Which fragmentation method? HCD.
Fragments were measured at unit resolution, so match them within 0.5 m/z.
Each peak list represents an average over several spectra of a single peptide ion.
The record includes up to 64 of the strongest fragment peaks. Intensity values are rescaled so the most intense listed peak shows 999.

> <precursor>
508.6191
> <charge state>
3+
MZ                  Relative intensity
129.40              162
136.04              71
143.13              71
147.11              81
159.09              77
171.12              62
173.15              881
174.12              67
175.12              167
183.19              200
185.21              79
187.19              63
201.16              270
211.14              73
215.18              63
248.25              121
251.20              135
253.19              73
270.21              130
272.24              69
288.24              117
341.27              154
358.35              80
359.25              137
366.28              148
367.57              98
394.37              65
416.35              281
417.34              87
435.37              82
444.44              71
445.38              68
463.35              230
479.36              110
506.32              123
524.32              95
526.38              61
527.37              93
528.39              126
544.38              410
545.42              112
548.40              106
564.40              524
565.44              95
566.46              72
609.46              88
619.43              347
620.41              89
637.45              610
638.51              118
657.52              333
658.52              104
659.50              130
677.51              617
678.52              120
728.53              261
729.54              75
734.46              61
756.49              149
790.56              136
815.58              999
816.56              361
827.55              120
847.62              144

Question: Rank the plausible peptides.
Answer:
- LHDLSAPILTSQTK (99%)

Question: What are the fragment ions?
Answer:
mz,ion
147.11,y(1)
248.25,y(2)
251.20,b(2)
358.35,y(3)-18
366.28,b(3)
444.44,y(8)^2
463.35,y(4)
479.36,b(4)
548.40,b(5)-18
564.40,y(5)
565.44,y(5) M+1
609.46,a(6)
619.43,b(6)-18
620.41,b(6)-18 M+1
637.45,b(6) or y(12)^2
659.50,y(6)-18
677.51,y(6)
678.52,y(6) M+1
734.46,b(7)
790.56,y(7)
847.62,b(8)

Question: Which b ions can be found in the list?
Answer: b2, b3, b4, b7 and b8.

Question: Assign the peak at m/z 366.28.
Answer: mz=366.28; ion=b(3); description=the first 3 residues (LHD), charge 1+

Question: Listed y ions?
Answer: y1, y2, y4, y5, y6, y7 and y8.